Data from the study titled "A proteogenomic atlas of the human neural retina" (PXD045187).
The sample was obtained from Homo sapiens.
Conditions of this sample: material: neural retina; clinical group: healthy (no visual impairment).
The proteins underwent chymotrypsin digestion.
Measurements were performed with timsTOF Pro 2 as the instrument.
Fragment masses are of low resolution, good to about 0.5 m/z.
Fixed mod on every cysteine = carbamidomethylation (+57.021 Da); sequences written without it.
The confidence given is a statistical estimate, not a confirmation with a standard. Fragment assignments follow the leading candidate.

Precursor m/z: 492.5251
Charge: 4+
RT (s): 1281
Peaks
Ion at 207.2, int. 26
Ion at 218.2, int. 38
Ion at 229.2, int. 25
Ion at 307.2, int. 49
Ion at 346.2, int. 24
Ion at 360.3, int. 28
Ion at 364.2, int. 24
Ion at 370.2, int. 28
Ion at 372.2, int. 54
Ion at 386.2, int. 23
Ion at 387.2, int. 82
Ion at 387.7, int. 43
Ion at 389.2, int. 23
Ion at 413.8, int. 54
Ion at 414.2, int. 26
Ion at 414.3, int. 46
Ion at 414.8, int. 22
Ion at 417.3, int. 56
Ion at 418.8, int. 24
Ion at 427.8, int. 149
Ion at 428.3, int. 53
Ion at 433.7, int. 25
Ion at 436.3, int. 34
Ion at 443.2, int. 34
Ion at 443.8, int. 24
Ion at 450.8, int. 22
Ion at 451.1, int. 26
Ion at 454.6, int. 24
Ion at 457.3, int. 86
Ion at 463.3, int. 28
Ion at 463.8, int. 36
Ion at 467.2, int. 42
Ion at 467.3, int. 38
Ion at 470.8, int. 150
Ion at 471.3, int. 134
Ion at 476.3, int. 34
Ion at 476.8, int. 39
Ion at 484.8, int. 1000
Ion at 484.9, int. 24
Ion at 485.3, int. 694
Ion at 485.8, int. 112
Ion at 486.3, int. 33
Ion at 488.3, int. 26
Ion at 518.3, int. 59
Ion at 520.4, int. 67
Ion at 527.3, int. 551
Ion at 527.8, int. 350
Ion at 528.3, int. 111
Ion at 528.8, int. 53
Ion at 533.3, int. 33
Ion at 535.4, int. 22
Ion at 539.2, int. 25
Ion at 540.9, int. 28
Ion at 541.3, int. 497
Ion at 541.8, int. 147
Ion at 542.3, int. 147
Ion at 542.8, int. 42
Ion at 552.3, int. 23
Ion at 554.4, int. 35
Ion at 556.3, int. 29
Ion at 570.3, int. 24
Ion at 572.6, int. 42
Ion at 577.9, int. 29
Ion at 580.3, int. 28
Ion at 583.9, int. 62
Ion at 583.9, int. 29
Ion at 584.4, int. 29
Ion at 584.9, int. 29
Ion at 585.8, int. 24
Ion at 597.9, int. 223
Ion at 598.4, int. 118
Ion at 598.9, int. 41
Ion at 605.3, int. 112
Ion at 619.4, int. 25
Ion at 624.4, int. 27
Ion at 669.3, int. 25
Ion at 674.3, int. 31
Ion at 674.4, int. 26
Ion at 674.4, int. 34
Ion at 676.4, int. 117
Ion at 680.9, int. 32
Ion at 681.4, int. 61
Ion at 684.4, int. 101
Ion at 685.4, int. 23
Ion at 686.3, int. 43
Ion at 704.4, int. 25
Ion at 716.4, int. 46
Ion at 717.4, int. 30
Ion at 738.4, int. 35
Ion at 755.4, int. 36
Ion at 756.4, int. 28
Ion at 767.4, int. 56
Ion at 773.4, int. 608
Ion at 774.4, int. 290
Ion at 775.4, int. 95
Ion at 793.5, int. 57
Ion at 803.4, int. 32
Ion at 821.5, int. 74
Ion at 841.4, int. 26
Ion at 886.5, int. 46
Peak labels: 218.2: y2, 360.3: y4, 417.3: y5, 518.3: y6, 605.3: y7, 676.4: y8, 773.4: y9, 387.2: y9^2, 886.5: y10, 485.3: b4, 427.8: b8^2, 484.8: b9^2, 541.3: b10^2, 597.9: b11^2, 457.3: a4, 774.4: y9 13C
Match: RDGRGALQNIIPASTGAAKA
Conf.: 0.99
Modified residues: none; Chemical formula: C82H143N29O27; Intensity explained: 47%; Bonds covered: 11 of 19; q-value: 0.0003; From protein: Glyceraldehyde-3-phosphate dehydrogenase (GAPDH, P04406); Measured neutral mass: 1966.071 Da; Residues the ladder does not order: R1-R4, G5-Q8, K19-A20